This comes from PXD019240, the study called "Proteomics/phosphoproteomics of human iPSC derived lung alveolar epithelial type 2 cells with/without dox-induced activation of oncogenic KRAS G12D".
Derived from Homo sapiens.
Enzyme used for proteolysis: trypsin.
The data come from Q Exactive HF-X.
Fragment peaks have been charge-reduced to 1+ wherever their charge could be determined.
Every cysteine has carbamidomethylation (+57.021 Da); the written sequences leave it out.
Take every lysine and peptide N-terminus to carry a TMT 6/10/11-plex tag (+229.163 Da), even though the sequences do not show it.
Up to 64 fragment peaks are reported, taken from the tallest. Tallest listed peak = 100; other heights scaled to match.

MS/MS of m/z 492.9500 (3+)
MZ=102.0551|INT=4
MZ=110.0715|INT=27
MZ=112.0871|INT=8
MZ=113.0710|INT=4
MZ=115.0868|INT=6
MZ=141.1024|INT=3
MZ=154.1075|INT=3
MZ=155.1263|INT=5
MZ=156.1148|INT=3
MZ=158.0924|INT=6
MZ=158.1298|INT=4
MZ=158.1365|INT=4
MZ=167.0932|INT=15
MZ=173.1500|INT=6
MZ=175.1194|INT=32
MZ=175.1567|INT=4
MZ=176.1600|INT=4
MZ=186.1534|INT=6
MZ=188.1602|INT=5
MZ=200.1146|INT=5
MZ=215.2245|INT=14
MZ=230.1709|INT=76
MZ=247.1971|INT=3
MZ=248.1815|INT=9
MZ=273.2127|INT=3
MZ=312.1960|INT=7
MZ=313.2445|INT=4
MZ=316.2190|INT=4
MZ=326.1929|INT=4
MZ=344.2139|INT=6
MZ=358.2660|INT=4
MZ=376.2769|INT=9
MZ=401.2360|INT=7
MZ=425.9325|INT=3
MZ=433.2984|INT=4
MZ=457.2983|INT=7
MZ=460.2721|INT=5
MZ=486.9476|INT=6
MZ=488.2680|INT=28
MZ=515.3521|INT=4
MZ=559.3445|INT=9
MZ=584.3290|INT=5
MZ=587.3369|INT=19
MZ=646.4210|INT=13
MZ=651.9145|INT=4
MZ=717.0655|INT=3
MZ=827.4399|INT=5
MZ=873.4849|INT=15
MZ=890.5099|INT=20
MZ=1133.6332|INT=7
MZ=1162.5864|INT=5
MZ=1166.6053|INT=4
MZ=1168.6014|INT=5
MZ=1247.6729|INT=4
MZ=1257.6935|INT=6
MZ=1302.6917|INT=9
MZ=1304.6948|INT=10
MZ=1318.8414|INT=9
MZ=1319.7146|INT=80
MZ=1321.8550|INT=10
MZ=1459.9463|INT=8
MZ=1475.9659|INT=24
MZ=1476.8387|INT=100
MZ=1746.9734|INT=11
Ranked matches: {"NGSVPTCKR": "98%"}
Elemental formula: C56[13C]8H111N17[15N]2O18S
Mass error: -0.2 ppm
Explained intensity: 47%
Cleavages seen: 5 of 8
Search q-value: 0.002
Source protein: Unconventional myosin-Ib (MYO1B, O43795)
Residues: 1117-1125
Species: Homo sapiens
Residues whose order the peaks leave open: P5-K8
Fragment assignments: 1476.8387 [p], 230.1709 [intact tag], 175.1194 [y1], 488.2680 [b3], 890.5099 [y5], 587.3369 [b4], 873.4849 [y5-NH3], 559.3445 [a4], 112.0871 [immonium R-NH3], 1133.6332 [y8], 401.2360 [b2], 344.2139 [b1], 158.0924 [y1-NH3], 486.9476 [p-H2O^3], 460.2721 [a3], 515.3521 [y2-NH3], 316.2190 [a1]